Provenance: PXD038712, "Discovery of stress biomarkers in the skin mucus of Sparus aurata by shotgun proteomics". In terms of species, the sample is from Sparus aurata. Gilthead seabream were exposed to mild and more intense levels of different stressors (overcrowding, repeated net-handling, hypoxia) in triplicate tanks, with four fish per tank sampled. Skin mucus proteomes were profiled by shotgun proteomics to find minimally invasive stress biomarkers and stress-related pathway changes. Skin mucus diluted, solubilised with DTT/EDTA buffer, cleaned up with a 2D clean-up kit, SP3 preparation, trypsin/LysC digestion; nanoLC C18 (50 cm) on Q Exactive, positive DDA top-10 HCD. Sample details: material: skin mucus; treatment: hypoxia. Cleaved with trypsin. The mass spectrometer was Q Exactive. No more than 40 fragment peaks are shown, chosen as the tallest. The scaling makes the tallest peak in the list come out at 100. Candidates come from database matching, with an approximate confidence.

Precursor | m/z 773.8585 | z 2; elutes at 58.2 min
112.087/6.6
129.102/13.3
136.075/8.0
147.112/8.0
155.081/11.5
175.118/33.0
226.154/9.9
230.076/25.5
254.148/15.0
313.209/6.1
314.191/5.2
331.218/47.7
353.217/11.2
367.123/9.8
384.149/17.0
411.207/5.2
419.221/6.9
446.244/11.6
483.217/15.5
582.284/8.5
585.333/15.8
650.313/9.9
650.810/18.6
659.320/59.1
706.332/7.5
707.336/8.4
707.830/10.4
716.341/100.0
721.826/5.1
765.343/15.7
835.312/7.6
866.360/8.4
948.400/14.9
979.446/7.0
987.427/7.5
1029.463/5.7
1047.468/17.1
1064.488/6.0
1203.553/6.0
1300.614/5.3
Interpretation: DNPGVVLC[Carbamidomethyl]MDDRR
Certainty: 0.99
Other contenders: none found
Mods: carbamidomethylation on C8
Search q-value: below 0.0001
Source protein: E1 ubiquitin-activating enzyme (uba7, A0A671XK77)
Taxon: Sparus aurata
Precursor neutral mass: 1545.702 Da
Order taken from the database: P3-G4, L7-D10
Interpreted peaks: {"y1": 175.12, "y2": 331.22, "y3": 446.24, "y8": 1064.49, "y11++": 659.32, "y12++": 716.34, "b2": 230.08, "b4": 384.15, "b5": 483.22, "b6": 582.28, "y2-H2O": 313.21, "y2-NH3": 314.19, "y6-NH3": 835.31, "y7-NH3": 948.40, "y8-NH3": 1047.47, "y10-NH3": 1203.55, "y11-NH3": 1300.61, "y11-H2O++": 650.31, "y11-NH3++": 650.81, "y12-H2O++": 707.34, "y12-NH3++": 707.83, "b4-NH3": 367.12, "p-NH3++": 765.34, "int PG": 155.08, "int PGV": 254.15, "int PGVV": 353.22, "Imm-R-NH3": 112.09}